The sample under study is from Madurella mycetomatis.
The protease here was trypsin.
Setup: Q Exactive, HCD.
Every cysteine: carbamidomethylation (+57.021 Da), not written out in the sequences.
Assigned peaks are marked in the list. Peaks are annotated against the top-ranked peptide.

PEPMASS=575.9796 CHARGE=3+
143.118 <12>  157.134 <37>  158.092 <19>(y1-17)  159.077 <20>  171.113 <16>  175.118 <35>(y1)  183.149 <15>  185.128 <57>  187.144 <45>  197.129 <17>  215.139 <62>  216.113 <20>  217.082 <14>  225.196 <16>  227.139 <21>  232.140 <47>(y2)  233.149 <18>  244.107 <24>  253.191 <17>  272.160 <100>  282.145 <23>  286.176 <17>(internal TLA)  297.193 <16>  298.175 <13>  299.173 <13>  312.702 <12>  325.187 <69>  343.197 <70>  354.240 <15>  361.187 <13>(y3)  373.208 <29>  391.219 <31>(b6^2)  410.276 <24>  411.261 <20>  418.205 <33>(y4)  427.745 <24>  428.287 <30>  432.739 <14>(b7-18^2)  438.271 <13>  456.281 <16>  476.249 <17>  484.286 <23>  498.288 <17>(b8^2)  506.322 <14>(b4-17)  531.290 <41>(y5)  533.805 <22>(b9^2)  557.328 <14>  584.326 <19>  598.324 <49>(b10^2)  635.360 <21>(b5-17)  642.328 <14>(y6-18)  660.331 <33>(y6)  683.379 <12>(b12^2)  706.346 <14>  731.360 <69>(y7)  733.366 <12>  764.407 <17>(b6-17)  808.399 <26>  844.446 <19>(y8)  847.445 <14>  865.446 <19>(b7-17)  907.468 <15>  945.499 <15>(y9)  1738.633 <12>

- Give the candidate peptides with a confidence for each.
  RRPIEETLAEIGEGR (confident, 99%)